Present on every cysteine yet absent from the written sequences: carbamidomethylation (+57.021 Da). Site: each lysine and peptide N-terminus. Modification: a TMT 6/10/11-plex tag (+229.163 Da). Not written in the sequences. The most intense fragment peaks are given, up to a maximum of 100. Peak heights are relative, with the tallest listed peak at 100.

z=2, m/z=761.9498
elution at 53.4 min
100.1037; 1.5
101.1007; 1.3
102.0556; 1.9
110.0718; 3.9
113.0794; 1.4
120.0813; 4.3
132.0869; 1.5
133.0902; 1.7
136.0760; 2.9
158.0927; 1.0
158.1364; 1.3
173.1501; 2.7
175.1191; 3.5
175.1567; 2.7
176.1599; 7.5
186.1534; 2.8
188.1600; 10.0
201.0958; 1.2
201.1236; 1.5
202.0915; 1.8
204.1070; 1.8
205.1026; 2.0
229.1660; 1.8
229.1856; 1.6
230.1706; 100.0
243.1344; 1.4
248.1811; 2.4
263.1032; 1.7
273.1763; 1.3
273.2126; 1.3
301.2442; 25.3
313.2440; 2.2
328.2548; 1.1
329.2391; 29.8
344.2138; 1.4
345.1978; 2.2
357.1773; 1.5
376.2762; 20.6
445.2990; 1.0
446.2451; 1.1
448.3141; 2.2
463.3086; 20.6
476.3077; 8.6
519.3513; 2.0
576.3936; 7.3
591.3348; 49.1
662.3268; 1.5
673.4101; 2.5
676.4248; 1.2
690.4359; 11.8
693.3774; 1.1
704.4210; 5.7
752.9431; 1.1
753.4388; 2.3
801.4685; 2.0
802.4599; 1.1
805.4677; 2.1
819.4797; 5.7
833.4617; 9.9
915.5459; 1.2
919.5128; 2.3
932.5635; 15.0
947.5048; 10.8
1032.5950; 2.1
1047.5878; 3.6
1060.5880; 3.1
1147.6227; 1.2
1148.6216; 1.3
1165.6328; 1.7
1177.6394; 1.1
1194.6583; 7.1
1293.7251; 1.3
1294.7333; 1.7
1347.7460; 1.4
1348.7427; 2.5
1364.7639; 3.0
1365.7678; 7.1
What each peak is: 230.1706 [tag ion]; 591.3348 [b3+]; 329.2391 [b1+]; 301.2442 [a1+]; 376.2762 [y1+]; 463.3086 [y2+]; 932.5635 [y6+]; 690.4359 [y4+]; 947.5048 [b6+]; 833.4617 [b5+]; 476.3077 [b2+]; 576.3936 [y3+]; 1194.6583 [y8+]; 819.4797 [y5+]; 704.4210 [b4+]; 120.0813 [imm(F)]; 1047.5878 [y7+]; 1060.5880 [b7+]; 673.4101 [y4-NH3+]; 753.4388 [precursor-NH3++]; 919.5128 [a6+]; 448.3141 [a2+]; 805.4677 [a5+]; 1032.5950 [a7+]; 801.4685 [y5-H2O+]; 102.0556 [imm(E)]; 263.1032 [int(FD)]; 201.1236 [int(LS)]; 357.1773 [int(LEN)]; 243.1344 [int(LE)]; 1148.6216 [b8+ isotope]; 1147.6227 [b8+]; 676.4248 [a4+]; 1177.6394 [y8-NH3+]; 752.9431 [precursor-H2O++]; 445.2990 [y2-H2O+]
Best match: VFDLENLSK - very high
Elemental formula: C64[13C]8H117N13[15N]2O20
Monoisotopic mass: 1521.8808 Da
Explained intensity: 80%
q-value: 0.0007
Protein: Aspartoacylase (Aspa, Q8R3P0)
Location: 71-79
Measured neutral mass: 1521.885 Da
Order not shown by the fragments: none

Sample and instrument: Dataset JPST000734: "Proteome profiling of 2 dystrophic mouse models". Derived from Mus musculus. Experimental condition: strain: C57BL/6 background; material: tibialis anterior muscle; health: mixed: healthy and Duchenne muscular dystrophy models; time: 80 weeks of age; multiplexed genotypes: wild type, mdx, mdx52 (3 mice each); fraction: IEF fraction 41. Enzyme used for proteolysis: trypsin. The instrument in this experiment was Q Exactive; ions were fragmented by HCD.